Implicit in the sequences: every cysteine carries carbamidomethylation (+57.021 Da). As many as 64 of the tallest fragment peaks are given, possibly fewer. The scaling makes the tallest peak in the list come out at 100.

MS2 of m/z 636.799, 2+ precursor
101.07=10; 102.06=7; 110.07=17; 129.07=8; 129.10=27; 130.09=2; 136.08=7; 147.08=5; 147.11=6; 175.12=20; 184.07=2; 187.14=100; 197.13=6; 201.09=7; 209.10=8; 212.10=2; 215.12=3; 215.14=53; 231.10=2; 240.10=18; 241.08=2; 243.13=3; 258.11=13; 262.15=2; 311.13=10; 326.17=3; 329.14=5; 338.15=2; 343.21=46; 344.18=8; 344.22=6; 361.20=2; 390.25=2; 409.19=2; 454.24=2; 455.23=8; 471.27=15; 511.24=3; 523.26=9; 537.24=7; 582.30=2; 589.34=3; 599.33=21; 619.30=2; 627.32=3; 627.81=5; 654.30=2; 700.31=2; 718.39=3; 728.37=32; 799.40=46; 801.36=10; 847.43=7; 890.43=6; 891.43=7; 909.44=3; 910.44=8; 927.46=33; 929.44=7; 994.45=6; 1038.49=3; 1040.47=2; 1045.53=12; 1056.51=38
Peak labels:
175.12,y1 +R
262.15,y2 +S
409.19,y3 +M[Oxidation]
537.24,y4 +Q
700.31,y5 +Y
801.36,y6 +T
215.14,b2 +IT
344.18,b3 +E
197.13,b2-H2O
326.17,b3-H2O
187.14,a2
101.07,Q immonium
102.06,E immonium
136.08,Y immonium
Interpretation: ITEQTYQM[Oxidation]SR
Confidence: 0.99
Modifications: oxidation on M8 | Molecular formula: C52H85N15O20S | Intensity explained: 33% | Organism: Nasonia vitripennis | Measured neutral mass: 1271.583 Da | Stretches of unproven order: I1-T2
Probable co-eluting peptide: TLEQAEQQPAR/2 at m/z 635.82, with y3 343.21, y4 471.27, y5 599.33, y6 728.37, y7 799.40, y8 927.46, y9 1056.51

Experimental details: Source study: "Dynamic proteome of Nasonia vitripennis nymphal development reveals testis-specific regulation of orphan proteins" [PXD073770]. The sample is from Nasonia vitripennis. The protease used was trypsin. Mass spectrometer: Q Exactive HF.